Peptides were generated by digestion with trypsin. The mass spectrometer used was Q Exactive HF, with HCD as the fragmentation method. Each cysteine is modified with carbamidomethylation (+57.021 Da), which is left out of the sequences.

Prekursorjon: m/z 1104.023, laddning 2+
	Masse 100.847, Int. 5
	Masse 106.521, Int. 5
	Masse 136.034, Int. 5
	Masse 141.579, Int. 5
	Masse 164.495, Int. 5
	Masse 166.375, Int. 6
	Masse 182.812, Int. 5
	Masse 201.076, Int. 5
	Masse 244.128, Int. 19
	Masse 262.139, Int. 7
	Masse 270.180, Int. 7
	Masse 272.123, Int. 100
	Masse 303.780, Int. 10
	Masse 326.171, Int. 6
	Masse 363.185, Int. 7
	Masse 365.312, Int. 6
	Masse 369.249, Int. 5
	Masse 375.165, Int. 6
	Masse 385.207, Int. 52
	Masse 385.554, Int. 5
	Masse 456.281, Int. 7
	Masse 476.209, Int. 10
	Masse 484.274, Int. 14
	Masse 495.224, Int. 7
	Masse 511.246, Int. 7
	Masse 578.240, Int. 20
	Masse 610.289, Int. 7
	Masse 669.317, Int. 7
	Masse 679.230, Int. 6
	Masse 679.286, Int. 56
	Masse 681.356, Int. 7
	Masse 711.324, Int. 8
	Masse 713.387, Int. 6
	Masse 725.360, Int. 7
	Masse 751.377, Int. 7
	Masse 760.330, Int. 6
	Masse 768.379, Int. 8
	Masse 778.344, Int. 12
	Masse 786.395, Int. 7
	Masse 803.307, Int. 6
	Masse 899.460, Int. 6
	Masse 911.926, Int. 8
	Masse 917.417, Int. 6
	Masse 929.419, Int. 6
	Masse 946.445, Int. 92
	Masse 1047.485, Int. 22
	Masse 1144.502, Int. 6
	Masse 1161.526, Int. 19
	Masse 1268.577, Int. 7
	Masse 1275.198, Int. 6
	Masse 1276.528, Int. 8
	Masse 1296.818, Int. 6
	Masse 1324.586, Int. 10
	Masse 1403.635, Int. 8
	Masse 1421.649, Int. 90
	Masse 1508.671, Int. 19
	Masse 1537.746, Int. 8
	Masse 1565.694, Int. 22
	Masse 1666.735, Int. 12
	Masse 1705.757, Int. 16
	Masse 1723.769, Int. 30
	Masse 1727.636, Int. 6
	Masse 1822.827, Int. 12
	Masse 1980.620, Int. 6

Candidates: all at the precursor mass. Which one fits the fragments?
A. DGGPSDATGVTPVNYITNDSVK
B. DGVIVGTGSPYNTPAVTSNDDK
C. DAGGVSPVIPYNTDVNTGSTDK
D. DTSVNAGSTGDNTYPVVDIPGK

B, sequence DGVIVGTGSPYNTPAVTSNDDK.

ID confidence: 0.99
Marked peaks:
272.123 → b3
946.445 → y9
1421.649 → y13
679.286 → y6
385.207 → b4
1723.769 → y17
1047.485 → y10
1565.694 → y15
578.240 → y5
244.128 → a3
1508.671 → y14
1161.526 → y11
1705.757 → y17-H2O
484.274 → b5
1822.827 → y18
1666.735 → y16
778.344 → y7
476.209 → internal PYNT
1324.586 → y12
1403.635 → y13-H2O
711.324 → y13++
768.379 → b9-H2O
911.926 → y18++
681.356 → b8-H2O
270.180 → internal GVI
786.395 → b9
456.281 → a5
262.139 → y2
375.165 → internal PYN
760.330 → y7-H2O
1144.502 → y11-NH3
929.419 → y9-NH3
369.249 → internal GVIV